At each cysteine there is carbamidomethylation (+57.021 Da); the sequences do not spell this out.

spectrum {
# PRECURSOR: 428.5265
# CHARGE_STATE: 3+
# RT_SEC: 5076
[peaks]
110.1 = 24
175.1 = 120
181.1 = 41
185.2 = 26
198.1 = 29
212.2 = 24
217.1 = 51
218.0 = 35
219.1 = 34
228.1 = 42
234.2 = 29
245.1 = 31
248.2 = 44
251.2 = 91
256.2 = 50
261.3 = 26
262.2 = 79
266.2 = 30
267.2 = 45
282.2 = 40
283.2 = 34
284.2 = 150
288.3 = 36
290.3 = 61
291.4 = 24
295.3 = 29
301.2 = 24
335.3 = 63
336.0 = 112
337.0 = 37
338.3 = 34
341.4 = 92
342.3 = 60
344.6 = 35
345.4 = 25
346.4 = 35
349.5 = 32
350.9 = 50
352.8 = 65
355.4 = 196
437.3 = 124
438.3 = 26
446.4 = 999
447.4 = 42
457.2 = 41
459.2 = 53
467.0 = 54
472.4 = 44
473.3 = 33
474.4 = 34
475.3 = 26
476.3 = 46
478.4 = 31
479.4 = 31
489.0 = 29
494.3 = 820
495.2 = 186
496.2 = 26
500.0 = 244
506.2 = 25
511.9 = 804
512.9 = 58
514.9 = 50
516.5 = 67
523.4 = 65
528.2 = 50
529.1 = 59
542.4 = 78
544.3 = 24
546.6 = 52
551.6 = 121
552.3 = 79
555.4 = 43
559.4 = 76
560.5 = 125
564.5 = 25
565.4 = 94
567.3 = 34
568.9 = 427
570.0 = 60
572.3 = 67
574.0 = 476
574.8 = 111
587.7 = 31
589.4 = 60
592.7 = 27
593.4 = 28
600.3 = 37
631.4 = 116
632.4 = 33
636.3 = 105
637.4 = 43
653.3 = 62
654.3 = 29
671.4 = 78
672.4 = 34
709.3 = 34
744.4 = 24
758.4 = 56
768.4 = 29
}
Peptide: M(ox)NMFLHGFDR
ID confidence: very high, 99%
Other candidates: n/a
Bonds covered: 9 of 9; Source protein: site-specific DNA-methyltransferase (adenine-specific) (hsdM, Q6MH61); Observed mass: 1282.558 Da; Residues the ladder does not order: none
Fragment matches:
446.4: y7(2+)
494.3: y4
511.9: y8(2+)
568.9: y9(2+)
495.2: y4 isotope
437.3: y3
175.1: y1
631.4: y5
636.3: b5-17
262.2: b2
653.3: b5
290.3: y2
637.4: b5-17 isotope
632.4: y5 isotope
654.3: b5 isotope
234.2: a2
438.3: y3 isotope
744.4: y6
110.1: imm. H

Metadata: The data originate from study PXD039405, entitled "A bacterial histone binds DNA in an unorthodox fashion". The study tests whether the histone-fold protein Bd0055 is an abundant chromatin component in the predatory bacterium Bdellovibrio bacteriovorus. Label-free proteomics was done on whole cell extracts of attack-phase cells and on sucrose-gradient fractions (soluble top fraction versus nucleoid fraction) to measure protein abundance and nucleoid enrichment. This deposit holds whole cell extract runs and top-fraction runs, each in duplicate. Experimental condition: organism: Bdellovibrio bacteriovorus; material: cells; extract: sucrose gradient top fraction (soluble cytosolic proteins); method: LTQ Orbitrap Velos, CID, 120 min stepped gradient. Cleavage enzyme: trypsin. Fragmentation = CID. The fragment scans are low resolution (about ±0.5 m/z).